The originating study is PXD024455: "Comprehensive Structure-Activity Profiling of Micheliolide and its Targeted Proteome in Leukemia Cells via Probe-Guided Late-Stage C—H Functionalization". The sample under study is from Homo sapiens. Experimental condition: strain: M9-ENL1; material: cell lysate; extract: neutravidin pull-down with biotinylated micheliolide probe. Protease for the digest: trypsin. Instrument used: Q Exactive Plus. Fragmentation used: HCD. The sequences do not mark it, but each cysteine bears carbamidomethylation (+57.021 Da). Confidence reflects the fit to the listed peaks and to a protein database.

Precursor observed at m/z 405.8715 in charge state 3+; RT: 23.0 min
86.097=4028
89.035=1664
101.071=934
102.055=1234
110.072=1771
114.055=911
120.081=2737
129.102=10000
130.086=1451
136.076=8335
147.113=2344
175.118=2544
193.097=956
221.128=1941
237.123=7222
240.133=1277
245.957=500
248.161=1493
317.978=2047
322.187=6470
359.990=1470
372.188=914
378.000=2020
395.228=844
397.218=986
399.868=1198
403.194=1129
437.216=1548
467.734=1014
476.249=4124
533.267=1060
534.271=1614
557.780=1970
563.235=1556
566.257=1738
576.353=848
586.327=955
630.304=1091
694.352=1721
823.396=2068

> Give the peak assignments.
175.118 y1 +R
322.187 y2 +F
437.216 y3 +D
566.257 y4 +E
694.352 y5 +K
823.396 y6 +E
476.249 y7²⁺ +K
557.780 y8²⁺ +Y
372.188 y8³⁺
403.194 y6-H2O²⁺
467.734 y7-NH3²⁺
237.123 a2
399.868 precursor-H2O³⁺
102.055 imm E
120.081 imm F
136.076 imm Y

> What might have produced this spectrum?
TYKEKEDFR (very strong)